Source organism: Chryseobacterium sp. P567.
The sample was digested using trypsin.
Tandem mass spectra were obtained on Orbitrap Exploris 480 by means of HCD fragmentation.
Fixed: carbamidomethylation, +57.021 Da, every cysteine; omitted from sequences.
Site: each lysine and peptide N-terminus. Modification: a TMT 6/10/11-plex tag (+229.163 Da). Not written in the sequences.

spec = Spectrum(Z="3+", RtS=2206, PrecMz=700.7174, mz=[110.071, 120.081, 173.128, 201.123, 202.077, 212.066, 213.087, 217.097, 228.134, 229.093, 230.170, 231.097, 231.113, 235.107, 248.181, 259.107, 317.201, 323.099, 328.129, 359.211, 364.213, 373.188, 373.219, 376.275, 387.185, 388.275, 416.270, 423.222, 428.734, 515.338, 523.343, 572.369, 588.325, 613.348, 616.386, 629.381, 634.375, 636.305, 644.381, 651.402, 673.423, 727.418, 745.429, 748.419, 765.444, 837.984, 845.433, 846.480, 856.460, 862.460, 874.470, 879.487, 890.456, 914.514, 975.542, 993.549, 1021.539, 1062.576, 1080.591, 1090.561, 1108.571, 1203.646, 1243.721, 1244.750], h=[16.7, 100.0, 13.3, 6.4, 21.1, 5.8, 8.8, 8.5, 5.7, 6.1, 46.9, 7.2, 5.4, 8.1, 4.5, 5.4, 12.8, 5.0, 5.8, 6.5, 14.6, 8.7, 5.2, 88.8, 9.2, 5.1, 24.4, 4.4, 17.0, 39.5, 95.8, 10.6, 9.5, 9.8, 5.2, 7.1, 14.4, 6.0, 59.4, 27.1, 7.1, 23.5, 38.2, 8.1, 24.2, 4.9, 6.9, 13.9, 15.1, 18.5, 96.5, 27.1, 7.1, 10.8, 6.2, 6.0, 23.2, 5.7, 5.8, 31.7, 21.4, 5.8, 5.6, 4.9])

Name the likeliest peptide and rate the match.
SVVETEFSLNNQFK (very high, 99%)

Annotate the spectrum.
[(120.081, "imm. F"), (173.128, "internal SL-28"), (201.123, "internal SL"), (213.087, "internal ET-18"), (217.097, "internal FS-18"), (228.134, "internal LN"), (229.093, "internal NN"), (230.170, "tag ion"), (231.097, "internal ET"), (235.107, "internal FS"), (317.201, "b1"), (376.275, "y1"), (388.275, "a2"), (416.270, "b2"), (515.338, "b3"), (523.343, "y2"), (616.386, "a4"), (634.375, "y3-17"), (644.381, "b4"), (651.402, "y3"), (727.418, "b5-18"), (745.429, "b5"), (748.419, "y4-17"), (765.444, "y4"), (846.480, "a6"), (856.460, "b6-18"), (862.460, "y5-17"), (874.470, "b6"), (879.487, "y5"), (975.542, "y6-17"), (993.549, "a7"), (1021.539, "b7"), (1062.576, "y7-17"), (1090.561, "b8-18"), (1108.571, "b8"), (1203.646, "b9-18")]

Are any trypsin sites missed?
Count: 0.

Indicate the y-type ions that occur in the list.
y1, y2, y3, y4 and y5.

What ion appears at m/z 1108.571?
The ion b8 gives the peak at m/z 1108.571; it corresponds to the first 8 residues (SVVETEFS), charge 1+.